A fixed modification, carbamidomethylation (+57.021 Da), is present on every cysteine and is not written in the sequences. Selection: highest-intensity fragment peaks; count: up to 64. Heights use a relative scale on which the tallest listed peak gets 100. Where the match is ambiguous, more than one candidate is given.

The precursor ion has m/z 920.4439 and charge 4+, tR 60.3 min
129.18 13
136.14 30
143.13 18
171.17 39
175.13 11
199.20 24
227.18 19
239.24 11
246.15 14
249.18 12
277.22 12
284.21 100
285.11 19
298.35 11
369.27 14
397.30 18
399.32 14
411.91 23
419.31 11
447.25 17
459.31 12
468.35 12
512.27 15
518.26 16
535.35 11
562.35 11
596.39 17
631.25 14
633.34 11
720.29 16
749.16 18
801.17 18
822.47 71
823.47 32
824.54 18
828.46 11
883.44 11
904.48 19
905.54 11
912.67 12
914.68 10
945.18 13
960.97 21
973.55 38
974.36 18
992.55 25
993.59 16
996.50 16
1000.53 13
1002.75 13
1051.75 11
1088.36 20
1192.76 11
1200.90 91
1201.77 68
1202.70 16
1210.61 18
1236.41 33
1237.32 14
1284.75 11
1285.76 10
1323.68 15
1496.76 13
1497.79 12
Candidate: AVIIYSDPADYAPEGIDKTYPDYEGLPEHGVQR (confidence 0.99)
Modifications: none
Formula: C166H244N40O55
Backbone bonds with an ion: 16 of 32
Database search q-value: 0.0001
From protein: glutamate carboxypeptidase II (A0A913WVY8)
Position in protein: 253-285
Taxon: Exaiptasia diaphana
Interpreted peaks:
129.18 13 unknown
136.14 30 imm Y
143.13 18 a2
171.17 39 b2
175.13 11 y1
199.20 24 unknown
227.18 19 unknown
239.24 11 unknown
246.15 14 unknown
249.18 12 unknown
277.22 12 unknown
284.21 100 b3
285.11 19 unknown
298.35 11 unknown
369.27 14 a4
397.30 18 b4
399.32 14 unknown
411.91 23 y7 2+
419.31 11 unknown
447.25 17 unknown
459.31 12 y4
468.35 12 y8 2+
512.27 15 unknown
518.26 16 unknown
535.35 11 unknown
562.35 11 unknown
596.39 17 y5
631.25 14 unknown
633.34 11 unknown
720.29 16 unknown
749.16 18 y13 2+
801.17 18 unknown
822.47 71 y7
823.47 32 y7 M+1
824.54 18 unknown
828.46 11 unknown
883.44 11 unknown
904.48 19 unknown
905.54 11 unknown
912.67 12 unknown
914.68 10 unknown
945.18 13 y16 2+
960.97 21 unknown
973.55 38 y26 3+
974.36 18 unknown
992.55 25 y9
993.59 16 y9 M+1
996.50 16 unknown
1000.53 13 unknown
1002.75 13 y17 2+
1051.75 11 unknown
1088.36 20 unknown
1192.76 11 unknown
1200.90 91 y21 2+
1201.77 68 unknown
1202.70 16 unknown
1210.61 18 unknown
1236.41 33 y22 2+
1237.32 14 unknown
1284.75 11 y11
1285.76 10 y11 M+1
1323.68 15 unknown
1496.76 13 y13
1497.79 12 y13 M+1

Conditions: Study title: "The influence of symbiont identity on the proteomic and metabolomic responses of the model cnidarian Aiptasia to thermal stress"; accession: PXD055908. Sample organism: Exaiptasia diaphana. The sample: material: host tissue fraction (symbionts removed). enzyme=trypsin. Instrument: Orbitrap Fusion Lumos (fragmentation by HCD). Fragment tolerance: 0.5 m/z.